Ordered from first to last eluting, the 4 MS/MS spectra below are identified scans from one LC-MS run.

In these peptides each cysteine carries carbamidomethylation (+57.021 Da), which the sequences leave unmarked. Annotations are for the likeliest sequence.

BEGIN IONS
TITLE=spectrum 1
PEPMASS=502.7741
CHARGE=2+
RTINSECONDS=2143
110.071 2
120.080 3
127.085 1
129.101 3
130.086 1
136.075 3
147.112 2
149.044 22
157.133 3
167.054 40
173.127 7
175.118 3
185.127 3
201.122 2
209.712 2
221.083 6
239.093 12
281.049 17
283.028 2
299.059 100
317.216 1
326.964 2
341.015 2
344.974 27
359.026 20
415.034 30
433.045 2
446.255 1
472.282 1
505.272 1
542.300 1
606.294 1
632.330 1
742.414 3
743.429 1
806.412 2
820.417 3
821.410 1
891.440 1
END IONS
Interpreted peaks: 147.112 = y1 +K, 317.216 = y3 +GI, 446.255 = y4 +E, 632.330 = y5 +W, 820.417 = y7 +ST, 891.440 = y8 +A, 185.127 = b2 +LA, 129.101 = y1-H2O, 130.086 = y1-NH3, 157.133 = a2
Likeliest peptide: LASTWEGIK, probability 90%
Modified residues: none | Molecular formula: C46H73N11O14 | Intensity explained: 6%

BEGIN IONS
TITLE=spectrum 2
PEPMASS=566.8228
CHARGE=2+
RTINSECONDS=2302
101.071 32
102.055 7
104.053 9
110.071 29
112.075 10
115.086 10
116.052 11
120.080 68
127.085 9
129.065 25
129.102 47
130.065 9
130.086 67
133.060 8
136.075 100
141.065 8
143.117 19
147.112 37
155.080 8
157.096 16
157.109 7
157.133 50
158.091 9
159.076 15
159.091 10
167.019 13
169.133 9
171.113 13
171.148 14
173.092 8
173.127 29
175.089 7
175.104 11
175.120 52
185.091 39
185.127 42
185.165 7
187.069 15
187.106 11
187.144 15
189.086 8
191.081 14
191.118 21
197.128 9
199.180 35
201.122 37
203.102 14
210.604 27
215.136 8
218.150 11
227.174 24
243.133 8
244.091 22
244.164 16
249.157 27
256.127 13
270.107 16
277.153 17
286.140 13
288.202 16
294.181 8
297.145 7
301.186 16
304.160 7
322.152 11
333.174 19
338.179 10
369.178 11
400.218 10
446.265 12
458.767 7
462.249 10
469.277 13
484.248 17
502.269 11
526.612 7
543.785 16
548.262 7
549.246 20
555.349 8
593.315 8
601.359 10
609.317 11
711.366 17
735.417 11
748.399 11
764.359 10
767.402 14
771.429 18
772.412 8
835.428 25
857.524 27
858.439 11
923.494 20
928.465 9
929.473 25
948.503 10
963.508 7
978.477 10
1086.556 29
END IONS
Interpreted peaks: 147.112 = y1 +K, 218.150 = y2 +A, 601.359 = y6, 301.186 = y6++, 748.399 = y7 +M[Oxidation], 835.428 = y8 +S, 948.503 = y9 +L, 185.127 = b2 +AL, 129.102 = y1-H2O, 130.086 = y1-NH3, 201.122 = y2-NH3, 400.218 = y4-NH3, 771.429 = y8-CH4SO, 157.133 = a2, 101.071 = immonium Q, 104.053 = immonium M
Likeliest peptide: ALLSM[Oxidation]AIQAAK, probability 99%
Modified residues: oxidation on M5 | Molecular formula: C49H89N13O15S | Intensity explained: 24%

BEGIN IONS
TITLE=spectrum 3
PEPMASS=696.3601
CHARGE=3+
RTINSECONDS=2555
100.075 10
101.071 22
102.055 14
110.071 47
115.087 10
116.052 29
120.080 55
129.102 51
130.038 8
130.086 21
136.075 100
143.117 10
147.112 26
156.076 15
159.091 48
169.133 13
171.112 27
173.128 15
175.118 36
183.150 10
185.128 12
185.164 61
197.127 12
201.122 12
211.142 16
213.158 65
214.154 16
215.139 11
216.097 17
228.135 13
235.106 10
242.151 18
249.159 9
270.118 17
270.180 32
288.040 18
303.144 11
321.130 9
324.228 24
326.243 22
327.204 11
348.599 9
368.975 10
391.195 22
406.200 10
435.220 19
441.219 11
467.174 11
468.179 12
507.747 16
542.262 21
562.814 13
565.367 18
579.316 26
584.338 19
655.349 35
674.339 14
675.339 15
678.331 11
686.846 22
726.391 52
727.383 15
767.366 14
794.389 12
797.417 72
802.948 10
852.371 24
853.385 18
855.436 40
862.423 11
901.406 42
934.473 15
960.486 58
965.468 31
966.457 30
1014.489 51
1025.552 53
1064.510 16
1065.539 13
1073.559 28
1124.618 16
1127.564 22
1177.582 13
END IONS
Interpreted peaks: 175.118 = y1 +R, 441.219 = y3 +HE, 542.262 = y4 +T, 655.349 = y5 +L, 726.391 = y6 +A, 797.417 = y7 +A, 960.486 = y8 +Y, 1073.559 = y9 +L, 901.406 = b9, 1014.489 = b10 +L, 507.747 = b10++, 1127.564 = b11 +L, 129.102 = a2, 216.097 = int TGG, 391.195 = int GGYL, 101.071 = immonium Q, 102.055 = immonium E, 110.071 = immonium H, 136.075 = immonium Y
Likeliest peptide: GVQHTTGGYLLYAALTHER, probability 99%
Modified residues: none | Molecular formula: C93H143N27O28 | Intensity explained: 37%

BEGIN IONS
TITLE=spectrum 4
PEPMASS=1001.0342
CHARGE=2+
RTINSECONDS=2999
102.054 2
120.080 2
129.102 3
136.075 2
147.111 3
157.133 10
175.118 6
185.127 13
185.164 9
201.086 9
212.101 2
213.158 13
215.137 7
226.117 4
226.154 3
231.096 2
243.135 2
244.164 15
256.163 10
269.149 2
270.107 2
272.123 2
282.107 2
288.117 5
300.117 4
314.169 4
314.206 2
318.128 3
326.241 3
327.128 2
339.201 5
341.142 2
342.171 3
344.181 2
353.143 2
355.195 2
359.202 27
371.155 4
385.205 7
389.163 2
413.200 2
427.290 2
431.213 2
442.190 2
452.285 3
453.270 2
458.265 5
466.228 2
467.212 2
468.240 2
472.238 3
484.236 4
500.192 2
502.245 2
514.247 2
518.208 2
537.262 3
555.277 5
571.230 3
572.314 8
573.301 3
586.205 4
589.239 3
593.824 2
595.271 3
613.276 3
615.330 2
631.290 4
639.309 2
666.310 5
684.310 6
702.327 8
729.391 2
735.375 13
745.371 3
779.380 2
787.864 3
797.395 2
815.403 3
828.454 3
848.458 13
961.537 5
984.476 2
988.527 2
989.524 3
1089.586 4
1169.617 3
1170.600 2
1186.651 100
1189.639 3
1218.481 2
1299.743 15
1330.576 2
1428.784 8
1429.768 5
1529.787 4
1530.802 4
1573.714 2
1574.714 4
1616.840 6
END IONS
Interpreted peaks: 175.118 = y1 +R, 359.202 = y3 +PS, 458.265 = y4 +V, 572.314 = y5 +N, 735.375 = y6 +Y, 848.458 = y7 +L, 961.537 = y8 +I, 1089.586 = y9 +Q, 1186.651 = y10 +P, 593.824 = y10++, 1299.743 = y11 +L, 1428.784 = y12 +E, 1616.840 = y14 +ST, 185.127 = b2 +AI, 256.163 = b3 +A, 385.205 = b4 +E, 472.238 = b5 +S, 702.327 = b7 +TE, 815.403 = b8 +L, 1429.768 = b13, 342.171 = y3-NH3, 1169.617 = y10-NH3, 555.277 = b6-H2O, 684.310 = b7-H2O, 797.395 = b8-H2O, 157.133 = a2, 201.086 = int AE, 215.137 = int EL-CO, 226.117 = int PQ, 231.096 = int TE, 243.135 = int EL, 270.107 = int AES-H2O, 288.117 = int AES, 300.117 = int EST-H2O, 314.169 = int IAE, 318.128 = int EST, 339.201 = int LPQ, 344.181 = int TEL, 389.163 = int AEST, 431.213 = int STEL, 452.285 = int LPQI, 468.240 = int ELPQ, 729.391 = int PQILYN, 102.054 = immonium E, 136.075 = immonium Y
Likeliest peptide: AIAESTELPQILYNVPSR, probability 99%
Modified residues: none | Molecular formula: C89H145N23O29 | Intensity explained: 68%

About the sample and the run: Enzyme used for proteolysis: trypsin. Acquired on Q Exactive HF-X.